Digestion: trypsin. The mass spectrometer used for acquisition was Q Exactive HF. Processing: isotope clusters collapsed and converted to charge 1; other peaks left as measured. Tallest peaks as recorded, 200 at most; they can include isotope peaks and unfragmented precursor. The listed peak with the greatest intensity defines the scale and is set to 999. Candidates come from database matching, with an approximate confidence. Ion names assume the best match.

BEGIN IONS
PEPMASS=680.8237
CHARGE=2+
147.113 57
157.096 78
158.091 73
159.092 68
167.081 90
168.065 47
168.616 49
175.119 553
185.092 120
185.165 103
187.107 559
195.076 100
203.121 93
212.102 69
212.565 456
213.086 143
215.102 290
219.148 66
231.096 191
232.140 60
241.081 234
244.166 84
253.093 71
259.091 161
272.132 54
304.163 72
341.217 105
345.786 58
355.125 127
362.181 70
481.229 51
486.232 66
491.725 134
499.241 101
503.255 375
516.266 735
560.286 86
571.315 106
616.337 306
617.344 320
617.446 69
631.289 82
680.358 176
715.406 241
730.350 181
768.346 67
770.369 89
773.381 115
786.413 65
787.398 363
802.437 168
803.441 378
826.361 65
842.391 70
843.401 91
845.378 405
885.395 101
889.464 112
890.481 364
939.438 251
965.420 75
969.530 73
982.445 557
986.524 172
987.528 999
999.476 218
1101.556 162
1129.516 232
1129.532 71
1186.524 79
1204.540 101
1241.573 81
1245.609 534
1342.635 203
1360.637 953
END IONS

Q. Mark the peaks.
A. 175.119 y1, 232.140 y2, 516.266 y4, 631.289 y5, 787.398 y6, 999.476 y8, 1245.609 y10, 215.102 b2, 730.350 b6, 845.378 b7, 982.445 b8, 491.725 b8(2+), 1129.516 b9, 1186.524 b10, 158.091 y1-NH3, 362.181 y3-NH3, 499.241 y4-NH3, 770.369 y6-NH3, 885.395 y7-NH3, 965.420 b8-NH3, 187.107 a2, 1360.637 parent, 768.346 int. PDRDHF

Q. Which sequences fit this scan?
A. DVFPDRDHFGR
Assignment confidence: confident, 99%

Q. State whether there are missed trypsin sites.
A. 1, on the C-terminal side of R6.

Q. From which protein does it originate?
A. Methylcrotonoyl-CoA carboxylase beta chain, mitochondrial (MCCC2, Q9HCC0), residues 183 to 193.

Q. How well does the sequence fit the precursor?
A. The calculated m/z comes out at 680.8233, for an error of +0.6 ppm.

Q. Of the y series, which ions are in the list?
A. y1, y2, y4, y5, y6, y8 and y10.